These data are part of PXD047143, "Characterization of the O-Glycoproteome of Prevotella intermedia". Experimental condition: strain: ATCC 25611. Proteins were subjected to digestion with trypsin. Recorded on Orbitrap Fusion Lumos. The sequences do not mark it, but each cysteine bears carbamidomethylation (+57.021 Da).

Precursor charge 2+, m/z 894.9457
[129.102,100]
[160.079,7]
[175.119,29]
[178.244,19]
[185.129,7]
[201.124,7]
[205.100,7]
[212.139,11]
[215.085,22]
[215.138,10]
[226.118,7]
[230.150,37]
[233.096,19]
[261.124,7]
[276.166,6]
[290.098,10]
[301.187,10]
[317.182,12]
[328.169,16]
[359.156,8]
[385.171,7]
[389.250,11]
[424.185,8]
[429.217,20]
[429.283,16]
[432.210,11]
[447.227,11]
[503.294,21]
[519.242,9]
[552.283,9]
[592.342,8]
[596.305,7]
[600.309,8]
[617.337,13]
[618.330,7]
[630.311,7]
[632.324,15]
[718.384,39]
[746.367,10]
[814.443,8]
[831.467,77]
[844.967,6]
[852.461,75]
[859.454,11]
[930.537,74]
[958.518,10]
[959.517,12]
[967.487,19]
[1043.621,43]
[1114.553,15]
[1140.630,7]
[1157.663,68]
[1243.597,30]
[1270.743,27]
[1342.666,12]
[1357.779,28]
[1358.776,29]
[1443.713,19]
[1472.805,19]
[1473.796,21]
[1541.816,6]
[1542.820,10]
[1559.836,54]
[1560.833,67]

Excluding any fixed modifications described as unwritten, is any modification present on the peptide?
No modification to report.

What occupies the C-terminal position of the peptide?
Lysine (K)

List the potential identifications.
{"MTITVEFDPYYKGPK": "99%"}

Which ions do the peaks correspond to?
129.102 = y_1-H2O | 852.461 = y_7 | 1243.597 = y_10 | 215.085 = b_2-H2O | 429.217 = b_4-H2O | 1443.713 = y_12 | 967.487 = y_8 | 233.096 = b_2 | 328.169 = b_3-H2O | 429.283 = y_4 | 1114.553 = y_9 | 1342.666 = y_11 | 447.227 = b_4 | 301.187 = y_3 | 552.283 = int(PYYK) | 592.342 = y_5 | 424.185 = int(PYY) | 205.100 = a_2

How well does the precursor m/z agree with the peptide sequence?
Calculated m/z: 894.9475; error: -2.0 ppm.

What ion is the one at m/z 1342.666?
The ion y_11 gives the peak at m/z 1342.666; it corresponds to the last 11 residues (VEFDPYYKGPK), charge 1+.

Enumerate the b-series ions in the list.
b2 and b4.

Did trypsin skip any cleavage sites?
Cleavage was missed after K12, for a total of 1.